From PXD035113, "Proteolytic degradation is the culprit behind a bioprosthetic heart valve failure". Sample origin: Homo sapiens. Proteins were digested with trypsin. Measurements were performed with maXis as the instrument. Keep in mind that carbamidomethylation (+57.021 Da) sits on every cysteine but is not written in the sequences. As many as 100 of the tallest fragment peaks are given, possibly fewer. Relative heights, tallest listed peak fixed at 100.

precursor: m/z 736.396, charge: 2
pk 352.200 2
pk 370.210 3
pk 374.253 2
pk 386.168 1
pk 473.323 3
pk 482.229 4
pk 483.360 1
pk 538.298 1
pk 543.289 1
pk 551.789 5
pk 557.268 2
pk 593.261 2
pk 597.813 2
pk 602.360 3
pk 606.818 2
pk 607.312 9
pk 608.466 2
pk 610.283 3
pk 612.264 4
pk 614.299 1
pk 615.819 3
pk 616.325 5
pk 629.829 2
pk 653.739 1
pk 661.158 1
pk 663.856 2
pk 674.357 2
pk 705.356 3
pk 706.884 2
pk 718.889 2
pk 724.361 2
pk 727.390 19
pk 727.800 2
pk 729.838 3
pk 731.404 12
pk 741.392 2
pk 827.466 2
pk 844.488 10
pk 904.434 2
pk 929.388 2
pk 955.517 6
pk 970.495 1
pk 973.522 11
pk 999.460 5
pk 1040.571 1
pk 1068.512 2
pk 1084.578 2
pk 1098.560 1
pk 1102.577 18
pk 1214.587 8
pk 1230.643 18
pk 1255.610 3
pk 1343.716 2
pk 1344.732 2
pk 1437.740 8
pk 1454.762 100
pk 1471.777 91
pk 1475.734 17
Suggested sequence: QLQEELEEVKAR (0.90)
Modifications: none
Molecular formula: C62H106N18O23
Intensity explained: 56%
Bonds covered: 9 of 11
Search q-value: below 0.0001
Species: Homo sapiens
Stretches of unproven order: K10-R12
Fragment annotation: b3-H2O (352.200); b3 (370.210); y3 (374.253); y4 (473.323); b4-NH3 (482.229); y9^2 (551.789); y5 (602.360); y10-H2O^2 (606.818); y10-NH3^2 (607.312); b5-H2O (610.283); y10^2 (615.819); y11-NH3^2 (663.856); b6-NH3 (724.361); p-H2O^2 (727.390); y6 (731.404); b6 (741.392); y7-NH3 (827.466); y7 (844.488); y8-H2O (955.517); y8 (973.522); b8 (999.460); y9-H2O (1084.578); y9 (1102.577); y10 (1230.643); y11 (1343.716); p (1471.777)